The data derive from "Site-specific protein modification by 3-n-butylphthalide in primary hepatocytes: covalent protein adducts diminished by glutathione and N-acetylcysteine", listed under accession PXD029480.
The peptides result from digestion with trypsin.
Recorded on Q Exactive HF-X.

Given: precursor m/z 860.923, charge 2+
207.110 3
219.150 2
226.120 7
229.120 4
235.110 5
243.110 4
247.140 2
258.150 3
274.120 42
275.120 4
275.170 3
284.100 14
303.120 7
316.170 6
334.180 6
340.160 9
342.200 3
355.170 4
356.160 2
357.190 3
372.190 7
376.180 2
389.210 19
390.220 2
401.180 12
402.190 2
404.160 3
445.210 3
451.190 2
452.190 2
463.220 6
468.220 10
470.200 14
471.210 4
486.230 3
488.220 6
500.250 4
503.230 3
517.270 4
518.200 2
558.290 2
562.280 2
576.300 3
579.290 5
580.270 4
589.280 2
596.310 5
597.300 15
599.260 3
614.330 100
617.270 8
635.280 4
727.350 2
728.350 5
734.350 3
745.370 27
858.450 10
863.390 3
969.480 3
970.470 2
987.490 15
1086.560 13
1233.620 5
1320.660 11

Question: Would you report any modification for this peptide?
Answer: No, nothing to report.

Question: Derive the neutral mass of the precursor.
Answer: Using (m/z − 1.00728) × 2, the mass is 1719.831 Da.

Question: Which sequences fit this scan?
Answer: DWVSFVEIMPQNQK, firm

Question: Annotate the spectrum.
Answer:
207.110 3 unknown
219.150 2 unknown
226.120 7 internal-PQ
229.120 4 internal-VE
235.110 5 unknown
243.110 4 internal-QN
247.140 2 unknown
258.150 3 unknown
274.120 42 a2
275.120 4 unknown
275.170 3 y2
284.100 14 b2-H2O
303.120 7 unknown
316.170 6 unknown
334.180 6 unknown
340.160 9 internal-PQN
342.200 3 internal-VEI
355.170 4 unknown
356.160 2 unknown
357.190 3 unknown
372.190 7 y3-NH3
376.180 2 unknown
389.210 19 y3
390.220 2 unknown
401.180 12 b3
402.190 2 unknown
404.160 3 unknown
445.210 3 unknown
451.190 2 unknown
452.190 2 unknown
463.220 6 internal-SFVE
468.220 10 internal-PQNQ
470.200 14 b4-H2O
471.210 4 unknown
486.230 3 unknown
488.220 6 b4
500.250 4 y4-NH3
503.230 3 unknown
517.270 4 y4
518.200 2 unknown
558.290 2 unknown
562.280 2 unknown
576.300 3 unknown
579.290 5 unknown
580.270 4 unknown
589.280 2 unknown
596.310 5 unknown
597.300 15 y5-NH3
599.260 3 unknown
614.330 100 y5
617.270 8 b5-H2O
635.280 4 b5
727.350 2 unknown
728.350 5 unknown
734.350 3 b6
745.370 27 y6
858.450 10 y7
863.390 3 b7
969.480 3 y8-H2O
970.470 2 y8-NH3
987.490 15 y8
1086.560 13 y9
1233.620 5 y10
1320.660 11 y11

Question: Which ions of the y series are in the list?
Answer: y2, y3, y4, y5, y6, y7, y8, y9, y10 and y11.

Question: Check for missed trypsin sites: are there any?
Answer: Zero.